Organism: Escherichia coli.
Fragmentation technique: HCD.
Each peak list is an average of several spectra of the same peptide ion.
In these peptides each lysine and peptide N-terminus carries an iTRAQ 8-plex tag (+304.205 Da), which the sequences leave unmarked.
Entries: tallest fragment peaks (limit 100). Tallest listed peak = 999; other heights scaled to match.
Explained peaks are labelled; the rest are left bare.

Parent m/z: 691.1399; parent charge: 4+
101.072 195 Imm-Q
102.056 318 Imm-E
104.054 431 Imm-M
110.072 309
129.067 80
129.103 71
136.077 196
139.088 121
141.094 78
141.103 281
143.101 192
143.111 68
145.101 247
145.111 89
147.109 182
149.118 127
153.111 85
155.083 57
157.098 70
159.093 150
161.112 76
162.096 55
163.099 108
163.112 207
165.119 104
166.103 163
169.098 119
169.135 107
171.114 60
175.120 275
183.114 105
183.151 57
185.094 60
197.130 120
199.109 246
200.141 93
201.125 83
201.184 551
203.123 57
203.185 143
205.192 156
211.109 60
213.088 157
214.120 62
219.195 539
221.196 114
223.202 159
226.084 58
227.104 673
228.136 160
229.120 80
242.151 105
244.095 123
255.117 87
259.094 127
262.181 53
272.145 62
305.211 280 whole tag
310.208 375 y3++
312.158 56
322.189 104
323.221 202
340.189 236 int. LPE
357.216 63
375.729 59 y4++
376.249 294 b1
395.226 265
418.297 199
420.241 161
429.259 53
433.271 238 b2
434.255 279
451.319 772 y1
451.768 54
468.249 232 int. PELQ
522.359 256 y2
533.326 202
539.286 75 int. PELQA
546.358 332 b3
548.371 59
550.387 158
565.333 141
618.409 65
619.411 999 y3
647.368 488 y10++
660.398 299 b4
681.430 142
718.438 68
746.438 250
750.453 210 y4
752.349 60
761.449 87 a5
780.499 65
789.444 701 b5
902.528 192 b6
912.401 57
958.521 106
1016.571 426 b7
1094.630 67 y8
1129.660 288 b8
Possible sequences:
1) AGLNEINLPELQAGSSIMPAK	0.99
Modified residues: only the fixed ones | Molecular formula: C107[13C]14H205N31[15N]2O37S | Bond coverage: 14 of 20 | From protein: Aspartate ammonia-lyase (aspA, P0AC38) | Position in protein: 307-327 | Protein's organism: Escherichia coli